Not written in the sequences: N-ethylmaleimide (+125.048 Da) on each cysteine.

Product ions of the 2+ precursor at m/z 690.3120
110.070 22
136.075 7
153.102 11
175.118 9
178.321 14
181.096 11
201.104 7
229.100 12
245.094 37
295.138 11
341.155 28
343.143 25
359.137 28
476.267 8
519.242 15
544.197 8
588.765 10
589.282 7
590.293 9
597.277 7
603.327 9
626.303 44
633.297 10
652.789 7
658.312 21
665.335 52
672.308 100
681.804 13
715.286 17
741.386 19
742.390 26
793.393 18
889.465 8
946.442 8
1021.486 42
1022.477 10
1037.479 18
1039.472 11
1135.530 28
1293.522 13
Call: PM[Oxidation]NPMGAPQVHQG (75%); PMNPM[Oxidation]GAPQVHQG (20%)
Protein match: Histone H2A (FGENESH: predicted gene_11.162, A0A061B3Q8); Measured neutral mass: 1378.609 Da
Peak labels (best match):
110.070	imm. H
181.096	b2-CH4SO
201.104	int PM-CO
229.100	int PM
245.094	b2
295.138	b3-CH4SO
341.155	y3
343.143	int NPM
359.137	b3
588.765	b11^2
652.789	b12^2
658.312	parent-CH4SO^2
665.335	y6
681.804	parent-NH3^2
715.286	b7
793.393	y8
1021.486	y10
1039.472	b10
1135.530	y11

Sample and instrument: Species listed for the study: Yarrowia lipolytica and Rhodotorula toruloides. Digestion enzyme: trypsin. How were the ions fragmented? By HCD.